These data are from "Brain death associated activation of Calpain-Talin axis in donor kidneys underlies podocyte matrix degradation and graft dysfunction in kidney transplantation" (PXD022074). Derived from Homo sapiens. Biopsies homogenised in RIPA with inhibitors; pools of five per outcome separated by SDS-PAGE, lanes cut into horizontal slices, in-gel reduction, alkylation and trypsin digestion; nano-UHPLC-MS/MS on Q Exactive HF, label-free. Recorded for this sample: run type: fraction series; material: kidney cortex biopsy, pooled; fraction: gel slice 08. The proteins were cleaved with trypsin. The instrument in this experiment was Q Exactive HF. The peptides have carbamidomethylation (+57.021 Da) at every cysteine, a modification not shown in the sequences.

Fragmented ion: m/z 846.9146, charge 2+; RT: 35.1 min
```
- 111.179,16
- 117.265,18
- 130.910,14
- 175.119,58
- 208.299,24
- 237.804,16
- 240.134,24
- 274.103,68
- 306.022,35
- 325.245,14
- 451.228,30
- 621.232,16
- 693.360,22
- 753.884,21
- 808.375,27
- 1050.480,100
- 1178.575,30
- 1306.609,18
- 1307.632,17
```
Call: ADSLQKNQDLEFER [99%]
Formula: C71H113N21O27; Explained intensity: 63%; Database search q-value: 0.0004; Species: Homo sapiens; Order not shown by the fragments: A1-D2, L4-Q5, N7-Q8, L10-E11, F12-E13
Matched peaks: 175.119 = y_1; 274.103 = b_3; 451.228 = y_3; 693.360 = y_5; 753.884 = y_12 2+; 808.375 = y_6; 1050.480 = y_8; 1178.575 = y_9